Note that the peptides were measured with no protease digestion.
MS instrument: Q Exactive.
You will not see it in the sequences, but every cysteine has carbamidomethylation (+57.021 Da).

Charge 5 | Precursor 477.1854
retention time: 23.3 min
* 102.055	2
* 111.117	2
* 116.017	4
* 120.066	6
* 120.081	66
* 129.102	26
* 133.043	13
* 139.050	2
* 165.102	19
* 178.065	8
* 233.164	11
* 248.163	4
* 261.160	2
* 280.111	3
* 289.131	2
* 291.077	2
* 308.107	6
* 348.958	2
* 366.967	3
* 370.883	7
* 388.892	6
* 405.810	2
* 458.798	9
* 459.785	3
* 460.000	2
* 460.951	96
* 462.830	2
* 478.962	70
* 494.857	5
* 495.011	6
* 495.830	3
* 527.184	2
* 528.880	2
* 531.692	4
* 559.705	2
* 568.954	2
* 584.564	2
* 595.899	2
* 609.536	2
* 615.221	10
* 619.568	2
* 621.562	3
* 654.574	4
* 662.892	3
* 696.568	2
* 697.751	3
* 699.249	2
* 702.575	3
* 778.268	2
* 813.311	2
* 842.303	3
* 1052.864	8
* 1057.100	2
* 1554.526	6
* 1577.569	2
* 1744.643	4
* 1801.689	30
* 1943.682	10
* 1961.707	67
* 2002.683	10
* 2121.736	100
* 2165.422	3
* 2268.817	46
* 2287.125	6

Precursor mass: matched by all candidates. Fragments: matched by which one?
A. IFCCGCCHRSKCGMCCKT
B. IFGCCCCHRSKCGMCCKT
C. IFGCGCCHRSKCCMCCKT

Choice A, IFCCGCCHRSKCGMCCKT. Matched b and y ions stand at 11 for A, 8 for B and 6 for C.

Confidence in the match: almost certain, 99%
Fragment matches:
y_1	120.066
y_2	248.163
y_5	699.249
y_12^3	528.880
y_13	1744.643
y_14	1801.689
y_15	1961.707
y_15^3	654.574
y_16	2121.736
y_17	2268.817
b_2	261.160
y_1-18	102.055
y_15-18	1943.682
y_16-17^2	1052.864
a_2	233.164
int(FC-28)	280.111
int(KC)	289.131
int(FC)	308.107
immonium F	120.081
immonium C(cam)	133.043